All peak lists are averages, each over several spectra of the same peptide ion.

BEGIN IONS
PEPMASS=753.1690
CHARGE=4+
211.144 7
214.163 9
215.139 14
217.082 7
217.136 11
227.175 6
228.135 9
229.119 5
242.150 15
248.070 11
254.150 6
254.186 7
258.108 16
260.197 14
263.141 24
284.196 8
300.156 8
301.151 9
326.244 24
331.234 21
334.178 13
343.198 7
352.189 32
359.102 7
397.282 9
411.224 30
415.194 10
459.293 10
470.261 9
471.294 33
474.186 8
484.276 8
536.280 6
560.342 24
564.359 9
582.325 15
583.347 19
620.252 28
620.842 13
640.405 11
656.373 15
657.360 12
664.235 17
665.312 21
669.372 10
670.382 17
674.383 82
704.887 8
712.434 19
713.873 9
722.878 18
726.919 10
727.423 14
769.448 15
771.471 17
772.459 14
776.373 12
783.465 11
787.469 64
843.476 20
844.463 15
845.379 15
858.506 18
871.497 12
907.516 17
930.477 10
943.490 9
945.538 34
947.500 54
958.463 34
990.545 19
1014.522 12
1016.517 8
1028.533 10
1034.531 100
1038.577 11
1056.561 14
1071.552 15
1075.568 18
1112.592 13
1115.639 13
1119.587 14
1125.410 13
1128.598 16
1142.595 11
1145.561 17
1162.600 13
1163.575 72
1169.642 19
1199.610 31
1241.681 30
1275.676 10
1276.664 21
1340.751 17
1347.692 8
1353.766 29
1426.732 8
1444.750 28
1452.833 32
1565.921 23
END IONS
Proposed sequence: IVIAGEITEADKVLLPAIESC[+57.0215]INTQALK (confidence 99%)
Molecular formula: C133H229N33O43S | Matched intensity: 53% | Protein: DNA-binding transcriptional dual regulator NagC (nagC, P0AF20) | Protein positions: 338-365 | Order not shown by the fragments: I1-I3, G5-E6, I7-D11, L27-K28
Peak identities: y2 = 260.197, y3 = 331.234, y4 = 459.293, y5 = 560.342, y6 = 674.383, y7 = 787.469, y8 = 947.500, y9 = 1034.531, y10 = 1163.575, y11 = 1276.664, y12 = 1347.692, y13 = 1444.750, y13^2 = 722.878, b3 = 326.244, b4 = 397.282, b6 = 583.347, b11 = 1112.592, b12^2 = 620.842, b13^2 = 670.382, b14 = 1452.833, b14^2 = 726.919, b15 = 1565.921, b15^2 = 783.465, y6-H2O = 656.373, y6-NH3 = 657.360, y8-NH3 = 930.477, y9-H2O = 1016.517, y10-H2O = 1145.561, y13-H2O = 1426.732, y13-H2O^2 = 713.873, b17-H2O^2 = 858.506, int LP = 211.144, int IT = 215.139, int ES = 217.082, int LL = 227.175, int IN = 228.135, int IAG = 242.150, int SC[+57.0215] = 248.070, int AGE = 258.108, int VIA = 284.196, int GEI = 300.156, int TQA = 301.151, int DKV = 343.198, int PAIE = 411.224, int NTQA = 415.194, b14^2 M+1 = 727.423

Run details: The material is from Escherichia coli. Ions fragmented via HCD.